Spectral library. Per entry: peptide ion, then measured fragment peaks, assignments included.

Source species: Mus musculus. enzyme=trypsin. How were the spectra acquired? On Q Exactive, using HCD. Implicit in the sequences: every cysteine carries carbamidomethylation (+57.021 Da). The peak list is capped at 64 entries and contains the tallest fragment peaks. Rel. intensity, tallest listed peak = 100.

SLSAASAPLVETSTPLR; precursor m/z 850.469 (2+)
1112.631 (100)(y10)  1270.706 (24)(y12)  1271.693 (18)  136.076 (16)  481.242 (15)  201.124 (14)(b2)  1183.673 (14)(y11)  1077.006 (14)
173.129 (13)(a2)  341.183 (13)(b4-H2O)  674.383 (12)(y6)  803.427 (12)(y7)  270.145 (10)(b3-H2O)  556.819 (10)(y10²⁺)  461.246 (10)  287.099 (9)
1272.718 (9)  499.250 (9)(b6-H2O)  1341.737 (9)(y13)  175.119 (9)(y1)  1112.390 (8)  552.276 (7)  323.172 (7)  1033.508 (7)
230.114 (7)(internal SAA)  299.136 (6)  1185.663 (6)  439.194 (6)  385.257 (6)(y3)  902.481 (6)  1367.615 (6)  989.998 (6)
1147.539 (5)  402.236 (5)  765.818 (5)  410.204 (5)  412.222 (5)(b5-H2O)  1146.546 (5)  1221.608 (5)  143.118 (5)
1446.351 (5)  999.423 (5)  288.156 (5)(b3)  570.286 (5)(b7-H2O)  921.486 (5)  370.172 (4)  159.076 (4)(internal SA)  147.112 (4)
611.288 (4)  534.269 (4)  770.589 (4)  129.103 (4)  383.193 (3)  227.141 (3)  172.072 (3)  298.102 (3)
244.166 (3)  123.629 (3)  228.135 (3)  183.150 (3)  270.071 (3)  269.085 (3)  120.081 (2)  133.043 (2)
Posterior probability: 99%

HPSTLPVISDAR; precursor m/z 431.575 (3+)
246.156 (100)(y2)  129.102 (97)  536.284 (59)(b5)  136.076 (58)  120.081 (56)  110.072 (53)(immonium H)  374.208 (51)  561.299 (49)(y5)
147.113 (45)  448.214 (44)(y4)  235.119 (43)(b2)  175.119 (38)(y1)  173.129 (33)  169.134 (33)  145.097 (28)  130.086 (28)
747.414 (26)  518.271 (25)(b5-H2O)  442.729 (25)  177.102 (24)  201.124 (22)  98.985 (22)  183.149 (21)  186.087 (20)
660.379 (19)(y6)  143.118 (18)  618.384 (18)  101.071 (18)  732.399 (16)(b7)  197.129 (15)  249.160 (15)  92.169 (13)
500.258 (12)  169.061 (12)  542.282 (12)  173.093 (12)  158.093 (12)(y1-NH3)  169.097 (12)  423.200 (12)(b4)  185.165 (11)
342.207 (11)  102.055 (11)  825.425 (11)  271.648 (11)  413.217 (10)  386.186 (10)  133.043 (10)  491.260 (10)
714.390 (10)(b7-H2O)  379.213 (10)(y7²⁺)  208.953 (10)  540.787 (10)  381.213 (9)  361.185 (9)(y3)  141.102 (9)  417.249 (9)
650.353 (9)  211.145 (9)  757.418 (8)(y7)  317.171 (8)(b6²⁺)  460.718 (8)  187.144 (8)  508.287 (8)(a5)  210.951 (8)
Posterior probability: 99%

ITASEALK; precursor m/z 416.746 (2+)
86.097 (100)(immonium L/I)  157.134 (21)(internal AL-CO)  129.102 (14)(y1-H2O)  197.129 (13)(b2-H2O)  187.144 (12)(a2)  618.347 (11)(y6)  147.113 (10)(y1)  719.396 (10)(y7)
546.289 (9)  173.129 (8)  648.357 (8)  84.081 (7)(immonium K-NH3)  159.077 (7)(internal AS)  185.129 (6)(internal AL)  141.066 (6)(internal AS-H2O)  70.066 (6)
215.139 (6)(b2)  102.055 (5)(immonium E)  130.086 (4)(y1-NH3)  84.045 (4)(immonium E-H2O)  142.123 (4)  110.072 (4)  72.081 (3)  147.077 (3)
120.081 (3)  260.197 (3)(y2)  547.306 (3)(y5)  187.072 (3)  175.119 (3)  129.066 (3)  659.376 (3)  201.124 (3)
433.205 (3)  535.272 (3)  69.070 (3)  294.182 (3)  175.072 (3)  474.706 (3)  60.045 (3)(immonium S)  331.233 (2)(y3)
304.163 (2)  608.305 (2)  520.242 (2)  74.060 (2)(immonium T)  288.120 (2)(internal ASE)  381.674 (2)  248.161 (2)  409.210 (2)
101.071 (2)  647.389 (2)  359.195 (2)  124.040 (2)  632.326 (2)  200.103 (2)  359.148 (2)  319.199 (1)
199.181 (1)  186.122 (1)  270.144 (1)  229.119 (1)  434.222 (1)  136.076 (1)  143.118 (1)  169.134 (1)
Posterior probability: 99%

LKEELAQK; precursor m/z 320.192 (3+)
86.097 (100)(immonium L/I)  84.081 (39)(immonium K-NH3)  129.102 (35)(y1-H2O)  147.113 (25)(y1)  72.081 (21)  70.065 (17)  136.076 (17)  175.119 (16)
130.086 (14)(y1-NH3)  231.133 (12)  84.045 (12)(immonium E-H2O)  258.144 (10)(y2-NH3)  346.210 (9)(y3)  102.055 (8)(immonium E)  110.072 (7)  101.071 (6)(immonium Q)
127.087 (5)  240.134 (5)  257.162 (4)(y2-H2O)  112.087 (4)  200.103 (4)  171.088 (4)  201.123 (4)  423.239 (4)(y7²⁺)
425.261 (4)  120.081 (4)  272.172 (4)  74.060 (4)(y1²⁺)  129.066 (4)  185.165 (4)  155.082 (4)  275.173 (4)(y2)
89.071 (3)  159.101 (3)  87.079 (3)  173.128 (3)  183.077 (3)  133.043 (3)  260.196 (3)  88.039 (3)
249.134 (3)  419.239 (3)  415.180 (3)  174.055 (3)  242.187 (3)(b2)  128.082 (3)  143.118 (3)  101.108 (3)(immonium K)
312.177 (2)  414.727 (2)(y7-NH3²⁺)  220.138 (2)  229.129 (2)  311.173 (2)  244.140 (2)  500.273 (2)(b4)  158.093 (2)
359.201 (2)  230.126 (2)  157.133 (2)  259.093 (2)  288.168 (2)  131.094 (2)  100.076 (2)  284.178 (2)
Posterior probability: 90%
Runners-up: ISLADIAQK 10%

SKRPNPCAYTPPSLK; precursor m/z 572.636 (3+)
687.417 (100)  314.208 (93)  541.337 (85)(y5)  616.377 (69)  412.741 (56)  201.124 (55)  463.265 (51)  260.198 (50)(y2)
147.113 (48)(y1)  129.102 (47)(y1-H2O)  175.119 (46)  120.081 (43)  136.076 (40)(immonium Y)  159.092 (36)  876.494 (32)(y8)  456.230 (31)(b8²⁺)
420.713 (30)(b7²⁺)  583.330 (28)(b5)  373.280 (28)  349.210 (28)  824.477 (27)  805.448 (26)(y7)  219.113 (25)  197.129 (25)
239.115 (24)  498.785 (24)  457.223 (23)  642.386 (21)(y6)  173.129 (20)  528.257 (20)  545.339 (19)  563.815 (19)
212.103 (18)  217.137 (18)  633.300 (18)  739.380 (18)  692.314 (17)  444.283 (17)(y4)  427.294 (17)  130.065 (17)
130.087 (15)(y1-NH3)  310.150 (15)  274.188 (15)  588.288 (14)(b10²⁺)  340.698 (14)(b6²⁺)  818.430 (14)  191.118 (14)  730.343 (14)
244.165 (13)  599.628 (13)  731.359 (13)  207.113 (13)  185.165 (13)  429.226 (13)  793.355 (13)  925.526 (13)
442.235 (12)  537.766 (12)(b9²⁺)  912.441 (12)  215.140 (12)  203.103 (11)  187.072 (11)  454.261 (11)  231.098 (10)
Posterior probability: 99%